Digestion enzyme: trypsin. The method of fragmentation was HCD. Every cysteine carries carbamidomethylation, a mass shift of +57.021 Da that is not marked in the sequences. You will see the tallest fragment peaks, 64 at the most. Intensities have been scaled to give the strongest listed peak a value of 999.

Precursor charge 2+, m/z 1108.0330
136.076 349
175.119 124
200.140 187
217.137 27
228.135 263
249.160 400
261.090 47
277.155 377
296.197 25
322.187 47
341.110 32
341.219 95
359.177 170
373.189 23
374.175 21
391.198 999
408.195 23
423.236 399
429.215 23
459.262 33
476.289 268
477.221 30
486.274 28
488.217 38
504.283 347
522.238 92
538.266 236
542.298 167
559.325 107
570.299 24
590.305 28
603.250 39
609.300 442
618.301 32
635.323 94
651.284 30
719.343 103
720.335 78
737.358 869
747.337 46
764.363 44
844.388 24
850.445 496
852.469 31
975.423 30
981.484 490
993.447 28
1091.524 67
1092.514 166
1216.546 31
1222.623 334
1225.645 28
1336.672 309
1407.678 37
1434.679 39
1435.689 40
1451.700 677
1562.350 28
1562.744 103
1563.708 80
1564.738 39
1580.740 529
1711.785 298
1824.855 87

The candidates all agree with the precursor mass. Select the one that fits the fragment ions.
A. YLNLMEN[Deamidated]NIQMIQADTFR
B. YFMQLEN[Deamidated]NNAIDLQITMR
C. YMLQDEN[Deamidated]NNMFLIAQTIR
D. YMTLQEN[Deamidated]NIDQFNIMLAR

Select A (YLNLMEN[Deamidated]NIQMIQADTFR).

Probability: 0.95
Ions assigned:
391.198: b(3)
737.358: y(6)
1451.700: y(12)
1580.740: y(13)
850.445: y(7)
981.484: y(8)
609.300: y(5)
249.160: a(2)
423.236: y(3)
277.155: b(2)
136.076: Imm-Y
504.283: b(4)
1222.623: y(10)
1336.672: y(11)
1711.785: y(14)
476.289: a(4)
228.135: internal-LN
538.266: y(4)
200.140: internal-LN-CO
359.177: internal-NLM
1092.514: y(9)-NH3
175.119: y(1)
719.343: y(6)-H2O
1562.744: y(13)-H2O
341.219: internal-LNL
635.323: b(5)
1824.855: y(15)
1563.708: y(13)-NH3
720.335: y(6)-NH3
1091.524: y(9)-H2O
322.187: y(2)
261.090: internal-ME
747.337: b(6)-NH3
764.363: b(6)
1435.689: y(12)-NH3 M+1
1434.679: y(12)-NH3
488.217: internal-NLME
618.301: b(5)-NH3
975.423: b(8)-H2O
486.274: b(4)-H2O
373.189: b(3)-H2O
374.175: b(3)-NH3